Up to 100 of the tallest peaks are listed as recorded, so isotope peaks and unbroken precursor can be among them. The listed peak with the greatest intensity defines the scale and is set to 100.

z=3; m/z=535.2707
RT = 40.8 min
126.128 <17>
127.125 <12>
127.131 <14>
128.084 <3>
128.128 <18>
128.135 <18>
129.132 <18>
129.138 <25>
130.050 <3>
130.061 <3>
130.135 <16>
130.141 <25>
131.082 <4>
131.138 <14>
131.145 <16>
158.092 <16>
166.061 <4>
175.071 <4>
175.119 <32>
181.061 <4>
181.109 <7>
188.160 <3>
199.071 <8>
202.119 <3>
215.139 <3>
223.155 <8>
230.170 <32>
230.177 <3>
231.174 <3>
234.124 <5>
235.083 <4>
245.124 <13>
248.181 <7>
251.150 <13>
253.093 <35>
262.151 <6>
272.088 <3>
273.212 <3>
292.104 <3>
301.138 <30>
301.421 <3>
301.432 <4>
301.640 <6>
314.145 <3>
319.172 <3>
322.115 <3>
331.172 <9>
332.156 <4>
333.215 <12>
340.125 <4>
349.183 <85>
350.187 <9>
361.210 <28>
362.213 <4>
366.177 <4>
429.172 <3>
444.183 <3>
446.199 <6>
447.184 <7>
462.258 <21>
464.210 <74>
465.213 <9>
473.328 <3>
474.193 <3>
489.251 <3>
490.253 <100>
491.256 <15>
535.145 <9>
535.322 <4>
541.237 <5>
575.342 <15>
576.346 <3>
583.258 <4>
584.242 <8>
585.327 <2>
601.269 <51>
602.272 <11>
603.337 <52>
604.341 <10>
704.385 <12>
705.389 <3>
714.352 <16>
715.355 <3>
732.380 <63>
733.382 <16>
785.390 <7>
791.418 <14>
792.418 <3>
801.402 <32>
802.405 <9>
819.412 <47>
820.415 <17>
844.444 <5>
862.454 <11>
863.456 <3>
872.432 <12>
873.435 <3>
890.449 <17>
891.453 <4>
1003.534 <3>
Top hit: [TMT6plex]-MELESALHDSSR
Assignment confidence: firm, 99%
Formula: C63[13C]4H111N18[15N]O24S
Theoretical neutral mass: 1602.7875 Da
Precursor mass error: +1.7 ppm
Explained intensity: 90%
Cleavages seen: 11 of 11
Observed mass: 1602.790 Da
Ion assignments: tag reporter 126.128, tag reporter 127.125, tag reporter 127.131, tag reporter 128.128, tag reporter 128.135, tag reporter 129.132, tag reporter 129.138, tag reporter 130.135, tag reporter 130.141, tag reporter 131.138, tag reporter 131.145, y1-NH3 158.092, internal SS 175.071, y1 175.119, internal LH-CO 223.155, whole tag 230.170, whole tag isotope 231.174, y2-NH3 245.124, internal LH 251.150, internal HD 253.093, y2 262.151, y5++ 301.138, y5++ isotope 301.640, internal HDS-H2O 322.115, y3-H2O 331.172, y3-NH3 332.156, a1 333.215, internal HDS 340.125, y3 349.183, y3 isotope 350.187, b1 361.210, b1 isotope 362.213, internal LHD 366.177, y4-H2O 446.199, y4-NH3 447.184, a2 462.258, y4 464.210, y4 isotope 465.213, b2 490.253, b2 isotope 491.256, a3 575.342, a3 isotope 576.346, y5-H2O 583.258, y5-NH3 584.242, b3-H2O 585.327, y5 601.269, y5 isotope 602.272, b3 603.337, b3 isotope 604.341, a4 704.385, a4 isotope 705.389, y6 714.352, y6 isotope 715.355, b4 732.380, b4 isotope 733.382, y7 785.390, a5 791.418, a5 isotope 792.418, b5-H2O 801.402, p++ 802.405, b5 819.412, b5 isotope 820.415, a6 862.454, a6 isotope 863.456, b6 890.449, b6 isotope 891.453, b7 1003.534

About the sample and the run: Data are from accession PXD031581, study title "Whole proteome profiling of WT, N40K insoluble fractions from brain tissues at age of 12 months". Sampled organism(s): Mus musculus. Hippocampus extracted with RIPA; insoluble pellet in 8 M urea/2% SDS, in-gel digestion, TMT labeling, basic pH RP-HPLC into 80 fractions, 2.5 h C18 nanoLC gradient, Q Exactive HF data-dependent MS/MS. Sample details: run type: fraction series; material: hippocampus; time: 12 months of age; extract: RIPA-insoluble fraction (8 M urea, 2% SDS); tmt mix: wild type and N40K transgenic; fraction: 33. Enzyme: trypsin. MS/MS on Q Exactive HF, fragmentation by HCD.